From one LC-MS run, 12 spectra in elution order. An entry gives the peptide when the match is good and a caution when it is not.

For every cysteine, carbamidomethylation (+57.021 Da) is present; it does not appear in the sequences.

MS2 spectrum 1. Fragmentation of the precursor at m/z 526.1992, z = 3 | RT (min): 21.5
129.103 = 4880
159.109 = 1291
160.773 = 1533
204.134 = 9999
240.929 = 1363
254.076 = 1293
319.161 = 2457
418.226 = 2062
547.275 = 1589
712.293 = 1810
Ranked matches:
  KGTGDCS[Phospho]DEEVDGK (65%)
  KGT[Phospho]GDCSDEEVDGK (25%)
Protein match: Myosin-9 (Myh9, Q8VDD5)
Ions assigned for the leading candidate: 204.134 is y2+; 129.103 is y1-H2O+; 319.161 is y3+; 418.226 is y4+; 547.275 is y5+

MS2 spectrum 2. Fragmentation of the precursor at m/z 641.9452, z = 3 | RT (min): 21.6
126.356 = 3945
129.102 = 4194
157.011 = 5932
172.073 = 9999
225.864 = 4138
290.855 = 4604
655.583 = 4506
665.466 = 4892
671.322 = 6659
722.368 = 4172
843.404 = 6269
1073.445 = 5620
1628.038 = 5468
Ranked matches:
  NGGGGGGSGLHCAGNGGGGGGGPR (60%)
Ions assigned: 172.073 is b2+; 671.322 is y9+; 1073.445 is y13+

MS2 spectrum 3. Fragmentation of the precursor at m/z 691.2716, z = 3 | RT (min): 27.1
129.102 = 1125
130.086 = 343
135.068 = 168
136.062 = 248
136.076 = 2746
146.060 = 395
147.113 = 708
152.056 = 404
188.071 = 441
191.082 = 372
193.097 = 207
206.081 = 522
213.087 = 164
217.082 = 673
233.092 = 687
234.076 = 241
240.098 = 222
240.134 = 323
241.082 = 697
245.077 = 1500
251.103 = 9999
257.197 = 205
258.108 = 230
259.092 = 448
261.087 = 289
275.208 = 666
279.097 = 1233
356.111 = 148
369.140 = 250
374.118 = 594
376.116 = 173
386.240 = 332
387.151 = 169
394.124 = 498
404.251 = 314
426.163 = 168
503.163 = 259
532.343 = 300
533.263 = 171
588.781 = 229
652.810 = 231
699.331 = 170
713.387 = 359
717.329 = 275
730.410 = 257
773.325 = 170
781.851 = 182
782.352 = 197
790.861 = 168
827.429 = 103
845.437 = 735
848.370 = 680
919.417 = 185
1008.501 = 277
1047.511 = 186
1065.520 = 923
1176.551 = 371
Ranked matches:
  DYDEEEQGYDS[Phospho]EKEKK (99%)
Protein match: Serine and arginine-rich splicing factor 11 (Srsf11, E9Q6E5)
Ions assigned: 251.103 is a2+; 136.076 is Imm-Y; 245.077 is int. DE; 279.097 is b2+; 129.102 is y1-H2O+; 1065.520 is y9-H3PO4+; 845.437 is y7-H3PO4+; 147.113 is y1+; 241.082 is int. EE-H2O; 848.370 is y14-H3PO4++; 217.082 is int. DE-CO; 275.208 is y2+; 374.118 is int. DEE; 394.124 is b3+; 259.092 is int. EE; 130.086 is y1-NH3+; 386.240 is y3-H2O+; 404.251 is y3+; 532.343 is y4+; 261.087 is b2-H2O+; 1008.501 is y8-H3PO4+; 503.163 is int. DEEE; 730.410 is y6-H3PO4+; 369.140 is int. EEQ-H2O; 258.108 is int. EQ; 240.098 is int. EQ-H2O; 257.197 is y2-H2O+; 376.116 is b3-H2O+; 533.263 is y9-H3PO4++; 387.151 is int. EEQ; 790.861 is y13-H3PO4++; 356.111 is int. DEE-H2O

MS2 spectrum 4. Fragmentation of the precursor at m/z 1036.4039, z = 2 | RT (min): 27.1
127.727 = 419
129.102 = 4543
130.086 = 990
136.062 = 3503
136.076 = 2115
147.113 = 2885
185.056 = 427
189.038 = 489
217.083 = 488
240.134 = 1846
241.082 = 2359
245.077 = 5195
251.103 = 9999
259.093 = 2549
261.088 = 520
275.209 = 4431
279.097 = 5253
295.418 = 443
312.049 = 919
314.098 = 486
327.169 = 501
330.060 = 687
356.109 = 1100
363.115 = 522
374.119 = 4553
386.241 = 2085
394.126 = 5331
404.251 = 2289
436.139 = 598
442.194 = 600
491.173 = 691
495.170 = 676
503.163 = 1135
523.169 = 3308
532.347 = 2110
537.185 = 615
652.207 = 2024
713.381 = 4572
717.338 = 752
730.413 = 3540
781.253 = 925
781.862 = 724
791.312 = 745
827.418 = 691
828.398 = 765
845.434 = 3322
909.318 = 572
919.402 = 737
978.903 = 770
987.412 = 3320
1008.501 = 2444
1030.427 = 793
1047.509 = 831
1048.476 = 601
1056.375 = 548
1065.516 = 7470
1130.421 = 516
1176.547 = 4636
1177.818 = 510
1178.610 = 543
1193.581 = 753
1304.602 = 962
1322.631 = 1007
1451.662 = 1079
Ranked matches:
  DYDEEEQGYDS[Phospho]EKEKK (99%)
Protein match: Serine and arginine-rich splicing factor 11 (Srsf11, E9Q6E5)
Ions assigned: 251.103 is a2+; 1065.516 is y9-H3PO4+; 394.126 is b3+; 279.097 is b2+; 245.077 is int. DE; 374.119 is int. DEE; 129.102 is y1-H2O+; 275.209 is y2+; 730.413 is y6-H3PO4+; 845.434 is y7-H3PO4+; 987.412 is parent-H3PO4++; 523.169 is b4+; 147.113 is y1+; 259.093 is int. EE; 1008.501 is y8-H3PO4+; 241.082 is int. EE-H2O; 404.251 is y3+; 136.076 is Imm-Y; 532.347 is y4+; 386.241 is y3-H2O+; 652.207 is b5+; 503.163 is int. DEEE; 356.109 is int. DEE-H2O; 1451.662 is y12-H3PO4+; 1322.631 is y11-H3PO4+; 130.086 is y1-NH3+; 781.253 is b6+; 978.903 is y15++; 828.398 is y6+; 1193.581 is y10-H3PO4+; 495.170 is a4+; 537.185 is int. YDEE; 909.318 is b7+; 261.088 is b2-H2O+; 217.083 is int. DE-CO

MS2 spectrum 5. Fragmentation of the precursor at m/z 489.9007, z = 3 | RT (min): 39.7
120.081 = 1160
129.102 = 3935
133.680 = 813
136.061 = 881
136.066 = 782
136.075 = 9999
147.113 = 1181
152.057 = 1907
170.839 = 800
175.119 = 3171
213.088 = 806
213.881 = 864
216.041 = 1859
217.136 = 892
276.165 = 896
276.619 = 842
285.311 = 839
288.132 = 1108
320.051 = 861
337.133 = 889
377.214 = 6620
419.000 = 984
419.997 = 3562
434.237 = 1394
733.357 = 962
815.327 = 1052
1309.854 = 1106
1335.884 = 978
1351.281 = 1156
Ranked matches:
  KLDTGGY[Phospho]YITTR (65%)
  KLDTGGYY[Phospho]ITTR (10%)
  KLDT[Phospho]GGYYITTR (10%)
Ions assigned for the leading candidate: 136.075 is Imm-Y; 377.214 is y3+; 175.119 is y1+; 216.041 is Imm-Y(ph); 815.327 is b7+; 276.165 is y2+

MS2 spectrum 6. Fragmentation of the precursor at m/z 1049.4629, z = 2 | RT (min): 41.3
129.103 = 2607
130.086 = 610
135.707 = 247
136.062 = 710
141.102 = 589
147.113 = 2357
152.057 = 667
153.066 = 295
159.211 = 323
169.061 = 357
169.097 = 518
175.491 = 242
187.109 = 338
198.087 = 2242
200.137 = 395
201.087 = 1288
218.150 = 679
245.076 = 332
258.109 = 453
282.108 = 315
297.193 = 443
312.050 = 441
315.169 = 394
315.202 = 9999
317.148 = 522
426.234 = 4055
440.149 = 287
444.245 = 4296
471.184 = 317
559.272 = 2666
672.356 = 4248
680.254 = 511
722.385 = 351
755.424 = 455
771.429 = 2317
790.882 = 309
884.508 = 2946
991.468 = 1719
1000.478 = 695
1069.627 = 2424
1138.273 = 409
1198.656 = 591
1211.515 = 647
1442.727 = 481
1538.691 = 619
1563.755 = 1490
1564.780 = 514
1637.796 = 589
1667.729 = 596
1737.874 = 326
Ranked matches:
  GSAEGSS[Phospho]DEEGKLVIDEPAK (55%)
  GSAEGS[Phospho]SDEEGKLVIDEPAK (30%)
  GS[Phospho]AEGSSDEEGKLVIDEPAK (10%)
Protein match: Hepatoma-derived growth factor (Hdgf, P51859)
Ions assigned for the leading candidate: 315.202 is y3+; 444.245 is y4+; 672.356 is y6+; 426.234 is y4-H2O+; 884.508 is y8+; 559.272 is y5+; 129.103 is y1-H2O+; 1069.627 is y10+; 147.113 is y1+; 771.429 is y7+; 198.087 is b3-H2O+; 201.087 is int. AE; 1000.478 is parent-H3PO4++; 218.150 is y2+; 130.086 is y1-NH3+; 141.102 is int. PA-CO; 169.097 is int. PA; 1442.727 is y13+; 258.109 is int. AEG; 297.193 is y3-H2O+; 200.137 is y2-H2O+; 245.076 is int. DE; 471.184 is b6-H2O+

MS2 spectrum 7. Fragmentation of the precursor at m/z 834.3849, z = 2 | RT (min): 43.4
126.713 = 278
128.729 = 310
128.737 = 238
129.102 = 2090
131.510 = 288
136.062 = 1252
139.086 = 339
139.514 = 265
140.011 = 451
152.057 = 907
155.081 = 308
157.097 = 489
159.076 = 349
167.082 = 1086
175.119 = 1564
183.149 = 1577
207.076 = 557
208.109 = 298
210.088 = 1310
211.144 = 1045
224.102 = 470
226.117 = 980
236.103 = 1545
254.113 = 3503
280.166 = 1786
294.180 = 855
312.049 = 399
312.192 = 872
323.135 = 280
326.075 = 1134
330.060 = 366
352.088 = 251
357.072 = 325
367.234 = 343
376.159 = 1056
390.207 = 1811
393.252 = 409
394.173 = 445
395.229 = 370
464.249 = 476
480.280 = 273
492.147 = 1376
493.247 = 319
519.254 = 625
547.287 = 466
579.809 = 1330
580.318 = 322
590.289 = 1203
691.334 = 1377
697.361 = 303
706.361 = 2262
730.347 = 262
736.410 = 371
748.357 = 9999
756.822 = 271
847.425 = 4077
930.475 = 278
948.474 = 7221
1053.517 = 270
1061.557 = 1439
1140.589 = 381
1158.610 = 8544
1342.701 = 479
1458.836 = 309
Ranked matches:
  ASS[Phospho]PSPLTVGTAESQR (99%)
Protein match: mRNA-decapping enzyme 1A (Dcp1a, Q91YD3)
Ions assigned: 748.357 is y7+; 1158.610 is y11+; 948.474 is y9+; 847.425 is y8+; 706.361 is y14-H3PO4++; 129.102 is int. VG-CO; 390.207 is y3+; 183.149 is int. PL-CO; 175.119 is y1+; 1061.557 is y10+; 691.334 is y6+; 492.147 is b5-H2O+; 579.809 is y11++; 590.289 is y5+; 326.075 is b3+; 211.144 is int. PL; 312.192 is int. PLT; 294.180 is int. PLT-H2O; 519.254 is y4+; 157.097 is int. VG; 1342.701 is y13+; 395.229 is int. PSPL; 159.076 is b2+; 730.347 is y7-H2O+; 352.088 is int. SS[Phospho]P

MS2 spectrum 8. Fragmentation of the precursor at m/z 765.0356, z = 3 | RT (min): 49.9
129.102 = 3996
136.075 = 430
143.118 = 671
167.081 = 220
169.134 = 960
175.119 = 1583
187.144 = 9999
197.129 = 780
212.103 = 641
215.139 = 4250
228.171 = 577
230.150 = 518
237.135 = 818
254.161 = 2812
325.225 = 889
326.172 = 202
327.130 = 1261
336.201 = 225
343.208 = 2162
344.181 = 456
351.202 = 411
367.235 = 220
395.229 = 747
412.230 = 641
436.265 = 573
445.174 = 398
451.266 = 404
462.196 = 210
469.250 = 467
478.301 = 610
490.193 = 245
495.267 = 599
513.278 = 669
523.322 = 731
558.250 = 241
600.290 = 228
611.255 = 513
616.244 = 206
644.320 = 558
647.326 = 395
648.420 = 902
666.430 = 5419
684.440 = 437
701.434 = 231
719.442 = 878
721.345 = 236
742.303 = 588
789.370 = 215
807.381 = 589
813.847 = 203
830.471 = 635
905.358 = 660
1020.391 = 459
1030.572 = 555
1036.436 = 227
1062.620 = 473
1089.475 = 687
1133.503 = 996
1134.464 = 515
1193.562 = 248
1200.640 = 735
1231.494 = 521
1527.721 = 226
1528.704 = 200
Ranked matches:
  TLEPVKPPTVPNDYMTS[Phospho]PAR (98%)
Ions assigned: 187.144 is a2+; 215.139 is b2+; 343.208 is y3+; 175.119 is y1+; 327.130 is int. PND; 1133.503 is y10-H3PO4+; 325.225 is int. PVK; 197.129 is b2-H2O+; 395.229 is int. PPTV; 513.278 is y5-H3PO4+; 905.358 is y7+; 212.103 is int. PN; 412.230 is y4-H3PO4+; 807.381 is y7-H3PO4+; 742.303 is y6+; 228.171 is int. VK; 644.320 is y6-H3PO4+; 611.255 is y5+; 1062.620 is b10+; 1020.391 is y8+; 344.181 is b3+; 136.075 is Imm-Y; 490.193 is int. PNDY; 1527.721 is y14-H3PO4+; 616.244 is y10++; 326.172 is b3-H2O+

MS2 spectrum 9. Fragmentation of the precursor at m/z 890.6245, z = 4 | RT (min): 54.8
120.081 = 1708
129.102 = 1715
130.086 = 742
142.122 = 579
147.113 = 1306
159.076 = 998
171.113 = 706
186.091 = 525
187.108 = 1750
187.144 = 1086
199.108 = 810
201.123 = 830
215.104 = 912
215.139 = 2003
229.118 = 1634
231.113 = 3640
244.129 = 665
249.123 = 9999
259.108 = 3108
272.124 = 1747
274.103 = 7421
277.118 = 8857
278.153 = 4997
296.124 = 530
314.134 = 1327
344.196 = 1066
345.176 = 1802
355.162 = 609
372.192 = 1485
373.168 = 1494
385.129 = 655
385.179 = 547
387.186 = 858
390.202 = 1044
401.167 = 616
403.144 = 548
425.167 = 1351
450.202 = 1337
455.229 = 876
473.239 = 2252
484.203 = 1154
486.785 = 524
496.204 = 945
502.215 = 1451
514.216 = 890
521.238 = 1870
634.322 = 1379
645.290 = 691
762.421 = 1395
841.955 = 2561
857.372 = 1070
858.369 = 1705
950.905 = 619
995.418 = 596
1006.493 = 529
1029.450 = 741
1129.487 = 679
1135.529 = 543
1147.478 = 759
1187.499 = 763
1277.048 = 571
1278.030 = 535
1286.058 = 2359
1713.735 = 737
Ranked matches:
  EFITGDVEPTDAESAWHS[Phospho]ENEEEDKLAGDMK (85%)
Protein match: Nucleosome assembly protein 1-like 4 (Nap1l4, Q78ZA7)
Ions assigned: 249.123 is a2+; 277.118 is b2+; 274.103 is int. TGD; 278.153 is y2+; 259.108 is b2-H2O+; 1286.058 is y23-H3PO4++; 473.239 is b4-H2O+; 215.139 is int. IT; 521.238 is y5+; 187.108 is int. DV-CO; 272.124 is int. GDV; 129.102 is y1-H2O+; 120.081 is Imm-F; 858.369 is y30++++; 229.118 is int. VE; 372.192 is b3-H2O+; 502.215 is int. EEDK; 762.421 is y7+; 634.322 is y6+; 450.202 is y4+; 314.134 is int. PTD; 147.113 is y1+; 187.144 is int. IT-CO; 857.372 is y15-H3PO4++; 390.202 is b3+; 159.076 is int. TG; 215.104 is int. DV; 514.216 is int. PTDAE; 387.186 is int. ITGD; 201.123 is int. VE-CO; 199.108 is int. PT; 130.086 is y1-NH3+; 1029.450 is y18-H3PO4++; 1713.735 is y15-H3PO4+; 171.113 is int. PT-CO; 645.290 is b6-H2O+; 1129.487 is y20-H3PO4++; 244.129 is int. DK; 401.167 is int. GDVE; 403.144 is int. DAES; 1135.529 is y10+; 296.124 is int. PTD-H2O; 1006.493 is y9+

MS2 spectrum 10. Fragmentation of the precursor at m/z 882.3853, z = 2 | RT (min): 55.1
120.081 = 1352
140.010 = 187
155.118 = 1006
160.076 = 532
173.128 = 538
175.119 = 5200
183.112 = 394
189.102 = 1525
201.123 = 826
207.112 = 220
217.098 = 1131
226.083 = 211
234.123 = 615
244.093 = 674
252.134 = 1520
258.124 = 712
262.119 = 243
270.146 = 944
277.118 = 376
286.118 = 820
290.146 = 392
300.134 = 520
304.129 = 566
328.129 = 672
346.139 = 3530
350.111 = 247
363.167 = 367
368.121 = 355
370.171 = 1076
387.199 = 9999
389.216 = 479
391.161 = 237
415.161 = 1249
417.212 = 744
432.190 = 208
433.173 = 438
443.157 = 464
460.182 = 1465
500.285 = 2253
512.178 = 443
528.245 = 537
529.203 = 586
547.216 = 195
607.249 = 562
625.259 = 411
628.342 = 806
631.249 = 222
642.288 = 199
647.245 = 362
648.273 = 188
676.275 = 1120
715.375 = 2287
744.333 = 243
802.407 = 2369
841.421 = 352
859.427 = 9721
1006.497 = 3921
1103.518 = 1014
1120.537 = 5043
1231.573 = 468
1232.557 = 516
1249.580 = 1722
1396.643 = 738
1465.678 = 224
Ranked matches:
  ISS[Phospho]FENFGSSQLPDR (85%)
  IS[Phospho]SFENFGSSQLPDR (15%)
Protein match: Pro-interleukin-16 (Il16, O54824)
Ions assigned for the leading candidate: 387.199 is y3+; 859.427 is y8+; 175.119 is y1+; 1120.537 is y10+; 1006.497 is y9+; 802.407 is y7+; 715.375 is y6+; 500.285 is y4+; 1249.580 is y11+; 120.081 is Imm-F; 370.171 is y3-NH3+; 1103.518 is y10-NH3+; 270.146 is b3-H3PO4+; 201.123 is b2+; 628.342 is y5+; 417.212 is b4-H3PO4+; 1396.643 is y12+; 244.093 is int. EN; 234.123 is int. NF-CO; 173.128 is a2+; 1232.557 is y11-NH3+; 1231.573 is y11-H2O+; 183.112 is b2-H2O+; 290.146 is y2+; 277.118 is int. FE; 368.121 is b3+; 841.421 is y8-H2O+; 350.111 is b3-H2O+; 262.119 is int. NF; 391.161 is int. FEN; 1465.678 is y13-H3PO4+; 226.083 is int. EN-H2O

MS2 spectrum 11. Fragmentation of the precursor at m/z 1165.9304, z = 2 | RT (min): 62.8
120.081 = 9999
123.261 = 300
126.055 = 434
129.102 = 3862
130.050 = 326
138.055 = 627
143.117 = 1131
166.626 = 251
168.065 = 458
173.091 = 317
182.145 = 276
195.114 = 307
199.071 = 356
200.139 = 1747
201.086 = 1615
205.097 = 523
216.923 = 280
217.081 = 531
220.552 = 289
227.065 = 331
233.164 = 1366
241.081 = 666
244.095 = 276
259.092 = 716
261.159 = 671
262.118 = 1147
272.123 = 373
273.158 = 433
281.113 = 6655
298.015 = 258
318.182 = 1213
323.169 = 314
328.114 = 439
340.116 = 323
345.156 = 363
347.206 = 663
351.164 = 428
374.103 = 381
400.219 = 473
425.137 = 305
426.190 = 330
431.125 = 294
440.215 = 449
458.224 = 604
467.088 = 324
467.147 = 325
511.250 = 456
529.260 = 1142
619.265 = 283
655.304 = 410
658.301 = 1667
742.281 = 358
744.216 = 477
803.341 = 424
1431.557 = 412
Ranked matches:
  AEAKEESEES[Phospho]DEDM[Oxidation]GFGLFD (60%)
  AEAKEES[Phospho]EESDEDM[Oxidation]GFGLFD (30%)
Protein match: Large ribosomal subunit protein uL10 (Rplp0, P14869)
Ions assigned for the leading candidate: 120.081 is Imm-F; 281.113 is y2+; 200.139 is int. AK; 658.301 is b6+; 201.086 is b2+; 233.164 is int. LF-CO; 318.182 is int. FGL; 262.118 is int. GFG; 529.260 is b5+; 259.092 is int. EE; 261.159 is int. LF; 241.081 is int. EE-H2O; 458.224 is int. EAKE; 217.081 is int. ES; 205.097 is int. GF; 400.219 is b4+; 511.250 is b5-H2O+; 655.304 is y6+; 272.123 is b3+; 199.071 is int. ES-H2O; 173.091 is a2+

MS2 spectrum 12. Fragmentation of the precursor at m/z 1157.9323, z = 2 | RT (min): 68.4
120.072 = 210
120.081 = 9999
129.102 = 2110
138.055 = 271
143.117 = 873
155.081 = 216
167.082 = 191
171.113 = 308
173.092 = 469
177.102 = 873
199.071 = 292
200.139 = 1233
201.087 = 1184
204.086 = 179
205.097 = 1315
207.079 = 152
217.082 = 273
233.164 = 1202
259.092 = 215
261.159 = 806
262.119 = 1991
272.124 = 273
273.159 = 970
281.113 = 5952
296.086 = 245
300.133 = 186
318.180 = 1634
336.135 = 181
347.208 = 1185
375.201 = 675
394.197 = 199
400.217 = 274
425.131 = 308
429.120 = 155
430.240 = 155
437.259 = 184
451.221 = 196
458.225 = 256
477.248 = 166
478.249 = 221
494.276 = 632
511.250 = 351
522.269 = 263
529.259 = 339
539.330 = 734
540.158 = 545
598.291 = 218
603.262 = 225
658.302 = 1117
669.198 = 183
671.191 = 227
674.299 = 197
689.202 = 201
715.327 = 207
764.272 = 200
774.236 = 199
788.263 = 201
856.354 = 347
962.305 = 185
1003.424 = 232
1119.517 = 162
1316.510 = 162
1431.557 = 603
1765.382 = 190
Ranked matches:
  AEAKEESEES[Phospho]DEDMGFGLFD (95%)
Protein match: Large ribosomal subunit protein uL10 (Rplp0, P14869)
Ions assigned: 120.081 is Imm-F; 281.113 is y2+; 262.119 is int. GFG; 318.180 is int. FGL; 205.097 is int. GF; 200.139 is int. AK; 233.164 is int. LF-CO; 201.087 is b2+; 658.302 is b6+; 143.117 is int. GL-CO; 177.102 is int. GF-CO; 261.159 is int. LF; 375.201 is int. GFGL; 1431.557 is b13-H3PO4+; 173.092 is a2+; 511.250 is b5-H2O+; 856.354 is b8-H2O+; 529.259 is b5+; 171.113 is int. GL; 199.071 is int. ES-H2O; 400.217 is b4+; 272.124 is b3+; 217.082 is int. ES; 458.225 is int. EAKE; 1003.424 is b9+; 598.291 is y5+; 259.092 is int. EE; 394.197 is y3+; 451.221 is y4+; 336.135 is int. MGF; 1316.510 is b12-H3PO4+

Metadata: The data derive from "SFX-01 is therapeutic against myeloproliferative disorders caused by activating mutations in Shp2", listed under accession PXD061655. Organism(s): Mus musculus. The study tests whether the sulforaphane complex SFX-01 inhibits hyperactive Shp2 in a Ptpn11 D61G mouse model of Noonan syndrome. For phosphoproteomics, CD11b+ myeloid bone marrow cells from wild-type or Ptpn11 D61G heterozygous mice were treated with PBS or 10 µM SFX-01 for 2 h, and their phosphopeptides were profiled. CD11b+ bone marrow cells lysed in 8 M urea with phosphatase inhibitors; 110 µg protein trypsin-digested; desalting and TiO2 phosphopeptide enrichment on AssayMAP Bravo; nanoLC (60 min gradient) on Q Exactive Plus, data-dependent top15. Sample details: material: CD11b+ myeloid bone marrow cells; genotype: Ptpn11 D61G heterozygous; time: 2 h; medium: serum-free medium; extract: TiO2-enriched phosphopeptides. Digestion of the proteins employed trypsin.